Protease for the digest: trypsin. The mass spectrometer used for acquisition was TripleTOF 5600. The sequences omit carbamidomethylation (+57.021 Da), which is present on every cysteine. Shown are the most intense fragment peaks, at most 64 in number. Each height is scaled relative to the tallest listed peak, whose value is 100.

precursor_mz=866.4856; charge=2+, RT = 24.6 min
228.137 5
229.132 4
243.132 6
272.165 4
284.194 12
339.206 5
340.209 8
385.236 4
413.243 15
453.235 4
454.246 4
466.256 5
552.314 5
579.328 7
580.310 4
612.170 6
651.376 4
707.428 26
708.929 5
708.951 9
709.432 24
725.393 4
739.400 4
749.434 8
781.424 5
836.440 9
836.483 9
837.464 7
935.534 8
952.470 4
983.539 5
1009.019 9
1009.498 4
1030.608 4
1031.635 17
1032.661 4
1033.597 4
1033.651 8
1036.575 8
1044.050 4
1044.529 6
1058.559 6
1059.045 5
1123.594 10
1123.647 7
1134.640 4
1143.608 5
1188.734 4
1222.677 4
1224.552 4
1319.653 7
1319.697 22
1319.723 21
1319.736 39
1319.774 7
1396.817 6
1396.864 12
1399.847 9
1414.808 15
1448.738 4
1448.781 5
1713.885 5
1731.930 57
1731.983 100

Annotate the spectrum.
579.328: y5
749.434: y7
935.534: y9
1036.575: y10
1123.594: y11
1222.677: y12
1319.736: y13
1448.781: y14
781.424: y15++
284.194: b3
413.243: b4
983.539: b10
229.132: y2-NH3
651.376: y13-H2O++

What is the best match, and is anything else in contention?
AVLEPVSTVSGILGYAR, 0.99